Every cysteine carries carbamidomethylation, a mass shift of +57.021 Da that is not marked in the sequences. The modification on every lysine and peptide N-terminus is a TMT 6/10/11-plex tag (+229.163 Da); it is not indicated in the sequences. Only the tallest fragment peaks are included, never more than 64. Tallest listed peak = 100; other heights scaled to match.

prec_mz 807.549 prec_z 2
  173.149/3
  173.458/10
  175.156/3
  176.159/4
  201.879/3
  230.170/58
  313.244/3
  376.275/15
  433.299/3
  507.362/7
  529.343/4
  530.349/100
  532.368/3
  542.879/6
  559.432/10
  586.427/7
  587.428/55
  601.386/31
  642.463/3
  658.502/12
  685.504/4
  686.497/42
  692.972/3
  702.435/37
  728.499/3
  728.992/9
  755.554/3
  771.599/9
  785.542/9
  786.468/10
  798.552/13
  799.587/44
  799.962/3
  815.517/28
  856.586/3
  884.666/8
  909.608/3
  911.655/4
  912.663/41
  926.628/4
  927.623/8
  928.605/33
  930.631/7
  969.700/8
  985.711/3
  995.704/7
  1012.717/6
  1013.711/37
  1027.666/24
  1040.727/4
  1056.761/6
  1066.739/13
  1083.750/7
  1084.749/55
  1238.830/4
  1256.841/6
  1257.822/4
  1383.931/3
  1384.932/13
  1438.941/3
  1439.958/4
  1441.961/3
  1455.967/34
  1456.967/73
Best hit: KVIITAPGK
Match probability: 50%
Other candidates: KVLITAPGK, probability 50%
Mass alone cannot separate the I and L versions.
Fragment ions (first sequence): y(1)+ (376.28), y(2)+ (433.30), y(3)+ (530.35), y(4)+ (601.39), y(5)+ (702.44), y(6)+ (815.52), y(7)+ (928.61), y(8)+ (1027.67), b(1)+ (587.43), b(2)+ (686.50), b(3)+ (799.59), b(4)+ (912.66), b(5)+ (1013.71), b(5)++ (507.36), b(6)+ (1084.75), b(6)++ (542.88), b(8)+ (1238.83), b(5)-H2O+ (995.70), b(6)-H2O+ (1066.74), a(1)+ (559.43), a(2)+ (658.50), a(4)+ (884.67), a(5)+ (985.71), a(6)+ (1056.76), precursor-H2O++ (798.55), cleaved tag (230.17)

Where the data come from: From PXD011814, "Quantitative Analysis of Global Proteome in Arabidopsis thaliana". Organism: Arabidopsis thaliana. Recorded for this sample: material: seedling. The sample was digested using trypsin. Tandem mass spectra were obtained on Q Exactive by means of HCD fragmentation.